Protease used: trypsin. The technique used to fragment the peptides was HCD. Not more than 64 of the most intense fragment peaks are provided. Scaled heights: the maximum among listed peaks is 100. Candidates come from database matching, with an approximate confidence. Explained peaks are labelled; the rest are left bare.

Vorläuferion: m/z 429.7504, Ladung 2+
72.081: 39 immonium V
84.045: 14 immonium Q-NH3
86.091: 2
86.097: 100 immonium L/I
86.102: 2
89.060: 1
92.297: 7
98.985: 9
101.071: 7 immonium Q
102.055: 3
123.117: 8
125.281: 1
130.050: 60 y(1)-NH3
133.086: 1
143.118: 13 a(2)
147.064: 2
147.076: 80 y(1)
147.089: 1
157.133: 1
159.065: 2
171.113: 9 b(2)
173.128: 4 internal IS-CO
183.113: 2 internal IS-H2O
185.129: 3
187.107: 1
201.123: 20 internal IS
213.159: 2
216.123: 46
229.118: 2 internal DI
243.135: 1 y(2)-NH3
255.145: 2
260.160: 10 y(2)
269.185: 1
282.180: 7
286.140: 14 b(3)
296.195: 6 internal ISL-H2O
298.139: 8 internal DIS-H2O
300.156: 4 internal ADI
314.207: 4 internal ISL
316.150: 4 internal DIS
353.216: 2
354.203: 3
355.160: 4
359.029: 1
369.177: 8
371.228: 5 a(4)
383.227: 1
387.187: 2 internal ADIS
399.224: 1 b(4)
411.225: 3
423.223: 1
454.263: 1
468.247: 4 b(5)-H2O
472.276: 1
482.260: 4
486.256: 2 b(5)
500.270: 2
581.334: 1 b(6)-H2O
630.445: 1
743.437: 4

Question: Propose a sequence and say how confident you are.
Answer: VADISLLQ - 99%

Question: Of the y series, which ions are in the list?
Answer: y1 and y2.

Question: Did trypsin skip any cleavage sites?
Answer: Count: 0.